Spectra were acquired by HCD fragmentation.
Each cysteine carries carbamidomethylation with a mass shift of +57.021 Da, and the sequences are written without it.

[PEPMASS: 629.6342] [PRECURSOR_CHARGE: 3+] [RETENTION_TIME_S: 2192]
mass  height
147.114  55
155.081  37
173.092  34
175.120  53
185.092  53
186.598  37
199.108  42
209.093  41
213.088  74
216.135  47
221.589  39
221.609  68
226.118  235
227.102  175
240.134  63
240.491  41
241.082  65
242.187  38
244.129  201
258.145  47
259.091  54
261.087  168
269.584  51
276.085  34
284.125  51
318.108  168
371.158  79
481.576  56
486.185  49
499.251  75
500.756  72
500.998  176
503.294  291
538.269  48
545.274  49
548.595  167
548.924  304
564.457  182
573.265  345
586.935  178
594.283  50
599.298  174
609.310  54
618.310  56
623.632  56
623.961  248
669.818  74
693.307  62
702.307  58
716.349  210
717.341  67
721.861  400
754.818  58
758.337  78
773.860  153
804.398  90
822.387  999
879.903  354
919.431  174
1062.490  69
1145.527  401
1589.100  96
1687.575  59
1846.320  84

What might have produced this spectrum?
- KDPDASKPEDWDERAK (confidence 99%)

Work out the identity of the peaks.
y1	147.114
internal DP-CO	185.092
internal DP	213.088
a2	216.135
b2-H2O	226.118
b2-NH3	227.102
b2	244.129
internal PDA	284.125
internal PDAS	371.158
internal PDASK	499.251
y4	503.294
y14+++	548.595
y14+++ iso1	548.924
y9++	573.265
y15+++	586.935
p-H2O+++	623.632
p-NH3+++	623.961
y12++	716.349
y13++	773.860
y6	804.398
y14++	822.387
y15++	879.903
y7	919.431
y9	1145.527